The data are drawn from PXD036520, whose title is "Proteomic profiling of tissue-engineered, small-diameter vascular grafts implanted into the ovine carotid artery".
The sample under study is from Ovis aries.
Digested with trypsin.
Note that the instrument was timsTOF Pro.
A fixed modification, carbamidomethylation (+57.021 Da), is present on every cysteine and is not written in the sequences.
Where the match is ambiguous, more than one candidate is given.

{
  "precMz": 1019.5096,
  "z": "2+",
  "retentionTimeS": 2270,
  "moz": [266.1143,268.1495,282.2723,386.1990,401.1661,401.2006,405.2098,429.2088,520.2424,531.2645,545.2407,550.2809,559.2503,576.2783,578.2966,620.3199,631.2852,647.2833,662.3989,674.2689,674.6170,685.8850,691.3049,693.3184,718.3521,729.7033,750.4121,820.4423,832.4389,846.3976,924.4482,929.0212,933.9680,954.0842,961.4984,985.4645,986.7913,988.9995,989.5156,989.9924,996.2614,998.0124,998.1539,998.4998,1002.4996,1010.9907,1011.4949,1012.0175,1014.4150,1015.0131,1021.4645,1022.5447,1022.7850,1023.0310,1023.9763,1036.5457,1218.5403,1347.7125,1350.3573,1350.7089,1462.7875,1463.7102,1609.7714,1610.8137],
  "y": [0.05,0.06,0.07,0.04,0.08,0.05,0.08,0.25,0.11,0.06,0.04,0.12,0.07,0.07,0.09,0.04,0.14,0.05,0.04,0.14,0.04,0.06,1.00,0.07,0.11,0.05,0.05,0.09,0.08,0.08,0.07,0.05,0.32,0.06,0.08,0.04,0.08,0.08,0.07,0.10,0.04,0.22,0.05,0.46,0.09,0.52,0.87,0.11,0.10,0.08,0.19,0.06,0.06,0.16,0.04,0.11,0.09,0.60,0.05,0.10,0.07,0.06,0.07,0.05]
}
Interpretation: [+43.0058]-QKEFDPTITDASLSLSSR
How sure: very low
Ion assignments:
* 691.3049 = b5
* 1011.4949 = p-NH3^2 13C
* 1347.7125 = y13
* 1010.9907 = p-NH3^2
* 933.9680 = y17^2
* 429.2088 = b3
* 674.2689 = b5-NH3
* 520.2424 = internal-KEFD
* 1036.5457 = y10
* 1002.4996 = b8
* 1218.5403 = b10
* 820.4423 = y8
* 559.2503 = b4-NH3
* 576.2783 = b4
* 401.2006 = internal-ITDA
* 985.4645 = b8-NH3